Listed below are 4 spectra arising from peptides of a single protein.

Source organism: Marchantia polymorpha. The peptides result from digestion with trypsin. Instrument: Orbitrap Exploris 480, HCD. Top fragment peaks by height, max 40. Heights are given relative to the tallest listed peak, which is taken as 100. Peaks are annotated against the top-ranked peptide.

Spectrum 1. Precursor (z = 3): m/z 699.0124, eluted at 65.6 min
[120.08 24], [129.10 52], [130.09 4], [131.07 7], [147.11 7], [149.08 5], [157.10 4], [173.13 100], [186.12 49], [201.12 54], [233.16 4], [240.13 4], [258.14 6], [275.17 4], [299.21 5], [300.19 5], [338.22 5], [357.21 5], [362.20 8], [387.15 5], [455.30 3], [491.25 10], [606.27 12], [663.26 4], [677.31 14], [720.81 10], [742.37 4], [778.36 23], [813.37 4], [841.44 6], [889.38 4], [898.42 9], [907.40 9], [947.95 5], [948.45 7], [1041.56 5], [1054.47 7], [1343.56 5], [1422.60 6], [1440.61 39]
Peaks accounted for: 120.08 imm(F), 129.10 y1-H2O+, 130.09 y1-NH3+, 147.11 y1+, 157.10 VG internal, 173.13 a2+, 186.12 GK internal, 201.12 b2+, 258.14 y2-NH3+, 275.17 y2+, 299.21 LGK internal, 300.19 b3+, 357.21 b4+, 362.20 y3+, 387.15 PSSD internal, 491.25 y4+, 606.27 y5+, 663.26 PSSDFE internal, 677.31 y6+, 720.81 y13++, 778.36 y7+, 813.37 y15++, 889.38 y8-H2O+, 898.42 y17++, 907.40 y8+, 947.95 y18++, 948.45 y18++ 13C, 1041.56 b11+, 1054.47 y9+, 1343.56 y12+, 1422.60 y13-H2O+, 1440.61 y13+
Match: SLVGLGKPSSDFETADESQK
How sure: 99%

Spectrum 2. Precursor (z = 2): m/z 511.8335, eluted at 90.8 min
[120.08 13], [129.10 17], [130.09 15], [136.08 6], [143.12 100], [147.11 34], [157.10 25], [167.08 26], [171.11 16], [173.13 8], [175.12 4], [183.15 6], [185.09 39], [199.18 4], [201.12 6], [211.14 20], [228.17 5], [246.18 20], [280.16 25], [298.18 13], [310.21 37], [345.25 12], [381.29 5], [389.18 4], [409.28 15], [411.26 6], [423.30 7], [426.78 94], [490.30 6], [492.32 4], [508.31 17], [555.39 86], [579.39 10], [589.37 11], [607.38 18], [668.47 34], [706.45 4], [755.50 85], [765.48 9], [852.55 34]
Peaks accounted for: 129.10 y1-H2O+, 130.09 y1-NH3+, 143.12 a2+, 147.11 y1+, 157.10 PS-CO internal, 167.08 PS-H2O internal, 171.11 b2+, 173.13 SL-CO internal, 183.15 LP-CO internal, 185.09 PS internal, 201.12 SL internal, 211.14 LP internal, 228.17 y2-H2O+, 246.18 y2+, 280.16 LPS-H2O internal, 298.18 LPS internal, 310.21 PLV internal, 345.25 y3+, 409.28 PLVV internal, 411.26 LPSL internal, 423.30 LPLV internal, 426.78 y8++, 508.31 PSLPL internal, 555.39 y5+, 607.38 PSLPLV internal, 668.47 y6+, 755.50 y7+, 852.55 y8+
Match: GLPSLPLVVK
How sure: 99%

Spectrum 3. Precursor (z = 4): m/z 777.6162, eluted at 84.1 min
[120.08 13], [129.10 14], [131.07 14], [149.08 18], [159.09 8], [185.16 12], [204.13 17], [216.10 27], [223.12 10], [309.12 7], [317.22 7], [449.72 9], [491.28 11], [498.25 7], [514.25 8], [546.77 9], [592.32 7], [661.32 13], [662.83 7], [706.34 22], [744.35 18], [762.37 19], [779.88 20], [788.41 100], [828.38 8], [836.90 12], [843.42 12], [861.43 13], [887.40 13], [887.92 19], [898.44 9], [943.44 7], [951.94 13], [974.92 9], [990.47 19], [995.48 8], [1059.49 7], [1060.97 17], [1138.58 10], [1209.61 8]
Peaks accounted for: 120.08 imm(F), 129.10 y1-H2O+, 204.13 y2+, 216.10 SQ internal, 317.22 y3+, 491.28 y5+, 514.25 PTTVD internal, 661.32 b6+, 662.83 y14++, 706.34 y15++, 744.35 b7-H2O+, 762.37 b7+, 779.88 y16++, 788.41 y8+, 828.38 y17-NH3++, 836.90 y17++, 843.42 b8-H2O+, 861.43 b8+, 943.44 y19-NH3++, 951.94 y19++, 990.47 b9+, 1059.49 y21++, 1138.58 y12+, 1209.61 y13+
Match: FPTTVDTVESQETNFSDAGGHVPAESSLGK
How sure: 98%

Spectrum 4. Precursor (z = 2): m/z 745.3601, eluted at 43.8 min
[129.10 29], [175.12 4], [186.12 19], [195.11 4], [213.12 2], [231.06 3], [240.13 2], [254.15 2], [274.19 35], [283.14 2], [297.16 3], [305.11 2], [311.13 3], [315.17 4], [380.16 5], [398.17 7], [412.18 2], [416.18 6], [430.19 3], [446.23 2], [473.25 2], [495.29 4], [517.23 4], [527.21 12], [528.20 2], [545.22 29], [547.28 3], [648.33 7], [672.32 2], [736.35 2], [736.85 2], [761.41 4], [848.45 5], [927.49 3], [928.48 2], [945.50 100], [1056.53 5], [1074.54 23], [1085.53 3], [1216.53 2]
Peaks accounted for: 175.12 y1+, 186.12 GK internal, 231.06 b2+, 274.19 y2+, 297.16 GKE-H2O internal, 315.17 GKE internal, 398.17 b4-H2O+, 416.18 b4+, 430.19 DGKE internal, 446.23 y4+, 473.25 y9++, 517.23 a5+, 527.21 b5-H2O+, 545.22 b5+, 547.28 y5+, 648.33 y6+, 736.35 precursor-H2O++, 736.85 precursor-H2O++ 13C, 761.41 y7+, 848.45 y8+, 927.49 y9-H2O+, 928.48 y9-NH3+, 945.50 y9+, 1056.53 y10-H2O+, 1074.54 y10+, 1216.53 b12+
Match: DDGKEPSLTTGDVR
How sure: 99%

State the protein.
Uncharacterized protein (AXG93_163s1270, A0A176VCA7).

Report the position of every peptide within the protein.
DDGKEPSLTTGDVR (115-128), FPTTVDTVESQETNFSDAGGHVPAESSLGK (788-817), SLVGLGKPSSDFETADESQK (857-876), GLPSLPLVVK (908-917).

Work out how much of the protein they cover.
They account for 74 of the protein's 1384 residues (5%).